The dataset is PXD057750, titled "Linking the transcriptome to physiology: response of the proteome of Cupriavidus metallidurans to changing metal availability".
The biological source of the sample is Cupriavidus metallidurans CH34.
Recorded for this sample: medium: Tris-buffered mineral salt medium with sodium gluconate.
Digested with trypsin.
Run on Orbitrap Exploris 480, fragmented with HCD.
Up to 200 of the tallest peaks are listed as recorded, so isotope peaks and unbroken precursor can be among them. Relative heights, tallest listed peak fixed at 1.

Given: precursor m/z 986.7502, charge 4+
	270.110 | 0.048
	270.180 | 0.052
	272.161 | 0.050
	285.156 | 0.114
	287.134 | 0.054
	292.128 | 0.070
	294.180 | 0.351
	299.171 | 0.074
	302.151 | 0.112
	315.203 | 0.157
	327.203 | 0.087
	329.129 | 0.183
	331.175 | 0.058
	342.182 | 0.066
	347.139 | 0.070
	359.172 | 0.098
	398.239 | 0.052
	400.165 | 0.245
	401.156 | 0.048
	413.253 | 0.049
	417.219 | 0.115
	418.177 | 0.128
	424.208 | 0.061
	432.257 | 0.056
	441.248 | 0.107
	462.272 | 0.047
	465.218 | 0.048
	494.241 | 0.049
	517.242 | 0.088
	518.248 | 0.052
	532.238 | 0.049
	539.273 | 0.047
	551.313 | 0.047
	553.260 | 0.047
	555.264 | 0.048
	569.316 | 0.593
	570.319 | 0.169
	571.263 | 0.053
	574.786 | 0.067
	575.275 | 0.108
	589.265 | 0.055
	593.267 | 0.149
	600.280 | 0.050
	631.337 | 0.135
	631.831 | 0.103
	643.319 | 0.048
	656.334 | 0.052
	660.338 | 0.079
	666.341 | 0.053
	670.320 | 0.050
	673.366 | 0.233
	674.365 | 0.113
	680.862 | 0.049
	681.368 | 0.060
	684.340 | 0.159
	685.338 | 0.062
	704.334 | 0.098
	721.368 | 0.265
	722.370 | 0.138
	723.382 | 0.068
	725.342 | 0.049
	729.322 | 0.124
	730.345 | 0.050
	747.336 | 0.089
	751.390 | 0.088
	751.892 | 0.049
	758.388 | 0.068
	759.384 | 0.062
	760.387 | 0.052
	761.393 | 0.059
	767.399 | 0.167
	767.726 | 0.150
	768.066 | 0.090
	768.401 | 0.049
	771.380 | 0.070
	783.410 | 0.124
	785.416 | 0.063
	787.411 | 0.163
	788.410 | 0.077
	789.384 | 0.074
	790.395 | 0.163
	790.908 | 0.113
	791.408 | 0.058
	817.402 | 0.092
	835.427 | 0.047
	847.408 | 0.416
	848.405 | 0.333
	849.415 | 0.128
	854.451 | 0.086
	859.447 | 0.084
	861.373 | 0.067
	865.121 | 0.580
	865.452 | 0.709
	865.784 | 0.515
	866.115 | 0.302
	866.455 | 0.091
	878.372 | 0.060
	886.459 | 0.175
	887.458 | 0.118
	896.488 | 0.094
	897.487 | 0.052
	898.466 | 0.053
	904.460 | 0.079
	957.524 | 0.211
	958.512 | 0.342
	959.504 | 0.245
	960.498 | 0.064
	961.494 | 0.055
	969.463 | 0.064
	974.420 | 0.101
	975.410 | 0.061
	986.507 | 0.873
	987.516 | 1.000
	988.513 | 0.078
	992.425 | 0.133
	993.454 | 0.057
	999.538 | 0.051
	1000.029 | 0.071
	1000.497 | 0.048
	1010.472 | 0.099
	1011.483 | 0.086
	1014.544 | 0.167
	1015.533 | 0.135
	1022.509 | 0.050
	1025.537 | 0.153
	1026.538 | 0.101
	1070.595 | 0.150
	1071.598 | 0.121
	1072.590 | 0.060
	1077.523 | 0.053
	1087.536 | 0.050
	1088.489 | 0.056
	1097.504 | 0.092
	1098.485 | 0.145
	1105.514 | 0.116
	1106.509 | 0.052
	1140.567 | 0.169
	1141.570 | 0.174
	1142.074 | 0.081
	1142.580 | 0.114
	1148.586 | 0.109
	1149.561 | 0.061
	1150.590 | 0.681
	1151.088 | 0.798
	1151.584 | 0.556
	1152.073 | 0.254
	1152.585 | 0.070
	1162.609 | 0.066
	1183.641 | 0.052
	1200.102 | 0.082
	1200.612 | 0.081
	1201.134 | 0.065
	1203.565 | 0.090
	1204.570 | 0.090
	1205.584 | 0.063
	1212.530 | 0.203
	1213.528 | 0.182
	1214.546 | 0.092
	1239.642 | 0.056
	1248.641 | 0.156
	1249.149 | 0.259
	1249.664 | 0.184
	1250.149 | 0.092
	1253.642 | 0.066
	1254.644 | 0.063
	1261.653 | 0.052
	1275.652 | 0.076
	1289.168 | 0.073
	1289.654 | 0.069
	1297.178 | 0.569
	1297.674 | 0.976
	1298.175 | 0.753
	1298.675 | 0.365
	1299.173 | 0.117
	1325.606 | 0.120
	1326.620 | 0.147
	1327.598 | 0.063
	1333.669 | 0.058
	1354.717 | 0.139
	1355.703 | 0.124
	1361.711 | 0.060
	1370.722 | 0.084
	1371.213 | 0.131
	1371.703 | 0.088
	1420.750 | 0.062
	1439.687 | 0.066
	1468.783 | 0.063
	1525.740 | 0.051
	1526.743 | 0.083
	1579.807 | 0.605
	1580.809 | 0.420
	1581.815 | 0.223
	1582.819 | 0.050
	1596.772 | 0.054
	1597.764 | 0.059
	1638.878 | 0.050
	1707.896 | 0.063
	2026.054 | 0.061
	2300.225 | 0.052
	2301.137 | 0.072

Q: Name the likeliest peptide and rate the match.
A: {"NMTAVTEMGGIVFPPVPGFYQKPQTIDELVDHTVGR": 0.99}

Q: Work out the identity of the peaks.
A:
y4	432.257
y5	569.316
y5++	285.156
y6	684.340
y7	783.410
y8	896.488
y9	1025.537
y10	1140.567
y11	1253.642
y12	1354.717
y14	1579.807
y14++	790.395
y15	1707.896
y15++	854.451
y17++	1000.029
y20++	1150.590
y20+++	767.399
y21++	1200.102
y22++	1248.641
y23++	1297.178
y23+++	865.121
y24++	1370.722
b3	347.139
b4	418.177
b5	517.242
b7	747.336
b8	878.372
b10	992.425
b11	1105.514
y5-H2O	551.313
y6-H2O	666.341
y20-H2O++	1141.570
y22-H2O++	1239.642
y24-H2O++	1361.711
b3-H2O	329.129
b4-H2O	400.165
b4-NH3	401.156
b6-H2O	600.280
b7-H2O	729.322
b10-H2O	974.420
b10-NH3	975.410
b11-NH3	1088.489
int GIV	270.180
int TAV	272.161
int YQ	292.128
int PPV	294.180
int PGF	302.151
int GGIV	327.203
int FPP	342.182
int MGGI	359.172
int VFPP	441.248
int PGFYQK	721.368
b5 iso1	518.248
y5 iso1	570.319
y6 iso1	685.338
int PGFYQK iso1	722.370
y20+++ iso1	767.726
y20+++ iso2	768.066
y20+++ iso3	768.401
y23+++ iso1	865.452
y23+++ iso2	865.784
y23+++ iso3	866.115
y8 iso1	897.487
y9 iso1	1026.538
b11 iso1	1106.509
y20-H2O++ iso1	1142.074
y20-H2O++ iso2	1142.580
y20++ iso1	1151.088
y20++ iso2	1151.584
y21++ iso1	1200.612
y22++ iso1	1249.149
y11 iso1	1254.644
y23++ iso1	1297.674
y23++ iso2	1298.175
y23++ iso3	1298.675
y24++ iso1	1371.213
y24++ iso2	1371.703
y14 iso1	1580.809
y14 iso2	1581.815
y14 iso3	1582.819

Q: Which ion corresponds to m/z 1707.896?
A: m/z 1707.896 corresponds to y15, i.e. the last 15 residues (KPQTIDELVDHTVGR), charge 1+.

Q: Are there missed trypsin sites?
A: There are none.

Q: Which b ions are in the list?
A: b3, b4, b5, b7, b8, b10 and b11.

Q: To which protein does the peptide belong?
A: Flavin prenyltransferase UbiX (ubiX, Q1LIE9), residues 142 to 177.